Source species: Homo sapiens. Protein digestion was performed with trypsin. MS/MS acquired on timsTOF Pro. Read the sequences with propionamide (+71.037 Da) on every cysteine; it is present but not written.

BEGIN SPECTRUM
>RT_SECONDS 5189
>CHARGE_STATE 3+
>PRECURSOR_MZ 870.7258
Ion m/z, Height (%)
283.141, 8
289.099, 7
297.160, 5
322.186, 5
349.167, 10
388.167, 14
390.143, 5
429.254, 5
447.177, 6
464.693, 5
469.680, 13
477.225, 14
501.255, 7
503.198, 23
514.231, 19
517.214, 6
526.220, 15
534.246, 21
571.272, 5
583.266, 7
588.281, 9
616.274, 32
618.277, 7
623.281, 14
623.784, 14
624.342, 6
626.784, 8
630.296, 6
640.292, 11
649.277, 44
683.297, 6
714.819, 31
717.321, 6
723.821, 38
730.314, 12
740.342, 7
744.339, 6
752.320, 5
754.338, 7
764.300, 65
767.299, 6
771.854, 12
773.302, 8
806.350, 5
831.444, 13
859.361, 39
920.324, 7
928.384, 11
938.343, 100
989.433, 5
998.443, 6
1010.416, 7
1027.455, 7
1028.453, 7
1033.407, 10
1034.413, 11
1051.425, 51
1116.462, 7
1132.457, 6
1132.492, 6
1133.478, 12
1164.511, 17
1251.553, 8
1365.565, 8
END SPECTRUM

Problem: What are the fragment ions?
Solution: 349.167 y2, 477.225 y3, 534.246 y4, 649.277 y5, 764.300 y6, 938.343 y7, 469.680 y7++, 1051.425 y8, 526.220 y8++, 1164.511 y9, 1251.553 y10, 1365.565 y11, 683.297 y11++, 289.099 b2, 388.167 b3, 503.198 b4, 616.274 b5, 730.314 b6, 859.361 b7, 1033.407 b8, 1132.492 b9, 517.214 y4-NH3, 920.324 y7-H2O, 1034.413 y8-NH3, 989.433 y16-NH3++, 588.281 a5

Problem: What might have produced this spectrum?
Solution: NCVDINECVLNSLLCDN(deam)GQCR 99%

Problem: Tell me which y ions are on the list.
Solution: y2, y3, y4, y5, y6, y7, y8, y9, y10 and y11.